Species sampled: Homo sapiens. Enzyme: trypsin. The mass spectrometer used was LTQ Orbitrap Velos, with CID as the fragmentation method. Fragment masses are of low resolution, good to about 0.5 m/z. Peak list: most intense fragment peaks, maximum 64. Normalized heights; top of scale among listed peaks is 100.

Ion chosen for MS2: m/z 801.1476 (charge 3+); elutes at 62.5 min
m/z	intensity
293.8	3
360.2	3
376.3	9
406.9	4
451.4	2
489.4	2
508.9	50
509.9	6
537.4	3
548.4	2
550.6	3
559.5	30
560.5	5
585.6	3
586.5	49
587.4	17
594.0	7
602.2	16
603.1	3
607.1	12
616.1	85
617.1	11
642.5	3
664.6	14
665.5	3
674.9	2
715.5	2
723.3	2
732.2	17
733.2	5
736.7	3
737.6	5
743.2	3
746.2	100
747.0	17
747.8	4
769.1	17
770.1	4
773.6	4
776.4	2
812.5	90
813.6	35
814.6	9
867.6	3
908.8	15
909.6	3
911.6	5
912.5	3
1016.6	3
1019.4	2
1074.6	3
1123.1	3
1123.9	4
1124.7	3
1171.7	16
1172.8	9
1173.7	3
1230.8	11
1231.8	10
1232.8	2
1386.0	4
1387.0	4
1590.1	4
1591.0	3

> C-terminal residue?
Lysine (K)

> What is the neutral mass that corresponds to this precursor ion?
Taking the proton mass 1.00728 off the m/z and then multiplying by 3 gives 2400.421 Da.

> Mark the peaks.
376.3 [y1+], 489.4 [y2+], 586.5 [y3+], 293.8 [y3++], 715.5 [y4+], 812.5 [y5+], 406.9 [y5++], 911.6 [y6+], 1074.6 [y7+], 1171.7 [y8+], 1386.0 [y10+], 451.4 [b4++], 1016.6 [b5+], 508.9 [b5++], 559.5 [b6++], 1230.8 [b7+], 616.1 [b7++], 664.6 [b8++], 746.2 [b9++], 908.8 [b12++], 607.1 [b7-H2O++], 587.4 [y3+ iso1], 813.6 [y5+ iso1], 912.5 [y6+ iso1], 1172.8 [y8+ iso1], 1231.8 [b7+ iso1], 1387.0 [y10+ iso1]

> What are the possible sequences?
[TMT6plex]-SQK[TMT6plex]VDTLPYVPEPIK[TMT6plex]
Match confidence: high, 99%

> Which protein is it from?
Protein ELYS (AHCTF1, Q8WYP5), residues 1651 to 1665.

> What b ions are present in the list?
b4, b5, b6, b7, b8, b9 and b12.